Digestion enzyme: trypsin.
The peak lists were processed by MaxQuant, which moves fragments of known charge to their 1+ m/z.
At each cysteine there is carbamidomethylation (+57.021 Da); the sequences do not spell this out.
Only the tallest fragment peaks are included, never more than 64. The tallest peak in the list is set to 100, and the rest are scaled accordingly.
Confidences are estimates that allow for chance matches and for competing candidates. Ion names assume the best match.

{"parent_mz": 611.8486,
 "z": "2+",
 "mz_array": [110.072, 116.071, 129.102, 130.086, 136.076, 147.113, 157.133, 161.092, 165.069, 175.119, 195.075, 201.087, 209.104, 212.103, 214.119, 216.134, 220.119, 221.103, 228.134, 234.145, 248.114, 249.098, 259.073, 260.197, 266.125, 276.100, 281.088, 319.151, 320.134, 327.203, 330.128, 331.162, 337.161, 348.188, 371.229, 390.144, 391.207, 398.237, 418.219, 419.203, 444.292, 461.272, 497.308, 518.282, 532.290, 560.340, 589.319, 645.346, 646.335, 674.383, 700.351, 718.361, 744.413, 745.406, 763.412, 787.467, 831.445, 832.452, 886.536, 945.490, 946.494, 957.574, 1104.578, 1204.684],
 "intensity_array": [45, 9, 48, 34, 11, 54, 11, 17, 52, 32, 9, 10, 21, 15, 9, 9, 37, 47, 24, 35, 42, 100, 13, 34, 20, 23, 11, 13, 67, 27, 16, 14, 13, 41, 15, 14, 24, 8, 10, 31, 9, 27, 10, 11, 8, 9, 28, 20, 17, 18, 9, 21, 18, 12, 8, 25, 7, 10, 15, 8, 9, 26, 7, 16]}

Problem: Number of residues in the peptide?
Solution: The peptide has 11 residues.

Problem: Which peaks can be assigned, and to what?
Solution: 249.10 -> b2-NH3, 320.13 -> b3-NH3, 147.11 -> y1, 129.10 -> y1-H2O, 110.07 -> immonium H, 248.11 -> b2-H2O, 348.19 -> y3, 234.15 -> y2, 130.09 -> y1-NH3, 419.20 -> b4-NH3, 327.20 -> int(VIN), 461.27 -> y4, 957.57 -> y9, 787.47 -> y7, 228.13 -> int(IN), 209.10 -> int(HA), 266.13 -> b2, 645.35 -> b6-H2O, 744.41 -> b7-H2O, 674.38 -> y6, 646.34 -> b6-NH3, 886.54 -> y8, 331.16 -> y3-NH3, 319.15 -> b3-H2O, 337.16 -> b3, 745.41 -> b7-NH3, 418.22 -> b4-H2O, 214.12 -> int(NV), 216.13 -> y2-H2O, 560.34 -> y5, 398.24 -> int(AVIN), 532.29 -> b5-NH3

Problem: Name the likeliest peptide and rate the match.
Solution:
1. QHAVINVLNSK (99%)

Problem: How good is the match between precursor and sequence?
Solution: The calculated m/z comes out at 611.8488, for an error of -0.3 ppm.

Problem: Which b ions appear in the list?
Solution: b2 and b3.

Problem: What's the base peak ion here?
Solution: The ion b2-NH3 gives the peak at m/z 249.098; it corresponds to the first 2 residues (QH), charge 1+ after loss of ammonia.

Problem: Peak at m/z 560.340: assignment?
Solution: The annotation at m/z 560.340 is y5, which stands for the last 5 residues (VLNSK), charge 1+.